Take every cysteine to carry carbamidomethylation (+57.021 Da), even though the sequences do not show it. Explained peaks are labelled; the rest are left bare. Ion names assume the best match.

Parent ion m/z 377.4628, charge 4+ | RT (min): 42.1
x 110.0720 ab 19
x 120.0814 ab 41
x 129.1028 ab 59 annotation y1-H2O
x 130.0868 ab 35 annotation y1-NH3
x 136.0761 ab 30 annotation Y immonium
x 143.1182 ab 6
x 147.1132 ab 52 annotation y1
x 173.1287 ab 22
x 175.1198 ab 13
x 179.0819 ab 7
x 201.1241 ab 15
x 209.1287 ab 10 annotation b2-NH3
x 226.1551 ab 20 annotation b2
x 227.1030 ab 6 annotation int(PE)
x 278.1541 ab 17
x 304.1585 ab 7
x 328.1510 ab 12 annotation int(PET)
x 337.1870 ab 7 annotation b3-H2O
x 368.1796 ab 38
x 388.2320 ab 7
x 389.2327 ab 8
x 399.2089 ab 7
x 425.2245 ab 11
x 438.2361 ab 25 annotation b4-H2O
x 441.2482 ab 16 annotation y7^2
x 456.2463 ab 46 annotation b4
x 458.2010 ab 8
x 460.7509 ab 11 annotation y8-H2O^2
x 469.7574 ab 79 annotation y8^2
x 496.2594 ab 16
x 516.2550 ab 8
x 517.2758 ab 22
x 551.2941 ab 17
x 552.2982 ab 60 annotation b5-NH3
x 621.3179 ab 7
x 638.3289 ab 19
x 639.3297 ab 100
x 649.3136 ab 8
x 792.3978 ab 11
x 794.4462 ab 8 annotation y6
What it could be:
1. KPETLGSNTRLYK, secure, 99%
PTMs: none; Theoretical neutral mass: 1505.8202 Da; Error: +1.3 ppm; Matched intensity: 52%; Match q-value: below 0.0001; Observed mass: 1505.822 Da; Order not fixed by the main ion series: K1-P2, E3-T4, N8-Y12

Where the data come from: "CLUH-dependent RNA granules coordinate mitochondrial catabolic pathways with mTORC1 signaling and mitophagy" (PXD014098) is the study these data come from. The sample material stems from Mus musculus. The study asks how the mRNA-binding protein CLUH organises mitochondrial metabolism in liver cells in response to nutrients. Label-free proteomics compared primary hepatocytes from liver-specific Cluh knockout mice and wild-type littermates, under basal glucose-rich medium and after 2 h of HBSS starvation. Conditions of this sample: material: primary hepatocytes; genotype: liver-specific Cluh knockout. The protease here was trypsin. Run on Q Exactive, fragmented with HCD.